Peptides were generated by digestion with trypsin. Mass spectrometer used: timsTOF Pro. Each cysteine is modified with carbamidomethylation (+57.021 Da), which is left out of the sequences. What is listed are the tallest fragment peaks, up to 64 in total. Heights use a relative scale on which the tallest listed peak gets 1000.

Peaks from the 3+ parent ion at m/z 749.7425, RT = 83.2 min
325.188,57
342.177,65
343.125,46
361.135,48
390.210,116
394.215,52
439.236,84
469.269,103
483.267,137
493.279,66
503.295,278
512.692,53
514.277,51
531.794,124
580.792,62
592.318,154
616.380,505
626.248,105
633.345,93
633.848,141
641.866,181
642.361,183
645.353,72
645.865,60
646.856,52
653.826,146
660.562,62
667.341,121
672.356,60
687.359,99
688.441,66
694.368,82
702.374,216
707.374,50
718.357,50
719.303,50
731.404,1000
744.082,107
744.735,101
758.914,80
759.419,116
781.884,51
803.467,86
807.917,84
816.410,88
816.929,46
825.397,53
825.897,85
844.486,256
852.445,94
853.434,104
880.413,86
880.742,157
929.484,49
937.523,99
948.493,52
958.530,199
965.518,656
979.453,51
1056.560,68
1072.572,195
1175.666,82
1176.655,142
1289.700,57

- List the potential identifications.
  1. NNLLHPYLPLNNLDLLTNR (99%)

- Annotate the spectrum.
  - 325.188: int. PLN
- 342.177: b3+
- 390.210: y3+
- 483.267: b8++
- 503.295: y4+
- 531.794: b9++
- 592.318: b5+
- 616.380: y5+
- 633.345: y11-NH3++
- 633.848: y11-NH3++ M+1
- 641.866: y11++
- 645.353: b11++
- 667.341: int. PLNNLD
- 672.356: b6-NH3+
- 702.374: b12++
- 731.404: y6+
- 744.082: p-NH3+++
- 758.914: b13++
- 759.419: b13++ M+1
- 807.917: b14-NH3++
- 844.486: y7+
- 852.445: b7+
- 937.523: a8+
- 948.493: b8-NH3+
- 958.530: y8+
- 965.518: b8+
- 1072.572: y9+
- 1175.666: b10+
- 1289.700: b11+

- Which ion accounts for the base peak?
  The identity of the m/z 731.404 peak is y6+: the last 6 residues (DLLTNR), charge 1+.